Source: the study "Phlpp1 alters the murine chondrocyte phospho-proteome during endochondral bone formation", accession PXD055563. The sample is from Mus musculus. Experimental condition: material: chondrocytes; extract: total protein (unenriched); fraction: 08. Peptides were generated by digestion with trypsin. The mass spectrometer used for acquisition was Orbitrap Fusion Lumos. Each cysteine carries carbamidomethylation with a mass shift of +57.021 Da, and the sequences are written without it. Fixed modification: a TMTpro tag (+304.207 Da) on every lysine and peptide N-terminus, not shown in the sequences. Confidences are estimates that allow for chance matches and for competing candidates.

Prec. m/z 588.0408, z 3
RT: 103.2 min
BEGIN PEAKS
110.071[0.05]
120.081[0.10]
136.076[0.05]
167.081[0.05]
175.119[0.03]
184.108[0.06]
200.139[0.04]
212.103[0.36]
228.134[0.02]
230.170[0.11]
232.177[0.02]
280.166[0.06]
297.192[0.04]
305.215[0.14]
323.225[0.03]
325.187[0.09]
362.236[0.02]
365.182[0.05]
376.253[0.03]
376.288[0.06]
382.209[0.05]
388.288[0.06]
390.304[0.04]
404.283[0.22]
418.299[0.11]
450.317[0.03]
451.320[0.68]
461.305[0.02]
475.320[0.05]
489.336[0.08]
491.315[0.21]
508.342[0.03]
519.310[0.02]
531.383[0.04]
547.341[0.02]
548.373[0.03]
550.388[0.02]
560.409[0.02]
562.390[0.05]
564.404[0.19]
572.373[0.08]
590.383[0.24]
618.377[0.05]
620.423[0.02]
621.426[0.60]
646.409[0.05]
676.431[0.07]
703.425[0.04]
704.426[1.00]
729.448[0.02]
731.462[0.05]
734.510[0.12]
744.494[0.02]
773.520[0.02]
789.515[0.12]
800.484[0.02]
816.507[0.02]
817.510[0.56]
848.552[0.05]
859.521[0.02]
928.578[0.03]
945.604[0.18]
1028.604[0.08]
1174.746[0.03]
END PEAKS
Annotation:
m/z 184.108: internal PN-CO
m/z 200.139: internal NL-CO
m/z 212.103: internal PN
m/z 228.134: internal NL
m/z 305.215: whole tag
m/z 325.187: internal NLP
m/z 376.288: a1
m/z 382.209: internal PNIG
m/z 404.283: b1
m/z 451.320: y1
m/z 491.315: b2
m/z 562.390: a3
m/z 564.404: y2
m/z 572.373: b3-H2O
m/z 590.383: b3
m/z 621.426: y3
m/z 676.431: a4
m/z 704.426: b4
m/z 734.510: y4
m/z 789.515: a5
m/z 800.484: b5-NH3
m/z 817.510: b5
m/z 848.552: y5
m/z 928.578: y6-NH3
m/z 945.604: y6
m/z 1028.604: b7
Sequence: VSVNLPNIGIK
Conf.: 0.99
Calculated monoisotopic mass: 1761.1010 Da
Error: -0.2 ppm
Matched intensity: 78%
Bonds covered: 10 of 10
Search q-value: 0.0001
From protein: Mevalonate kinase (Mvk, Q9R008)
Location: 49-59
Protein's organism: Mus musculus
Neutral mass: 1761.101 Da
Order not fixed by the main ion series: none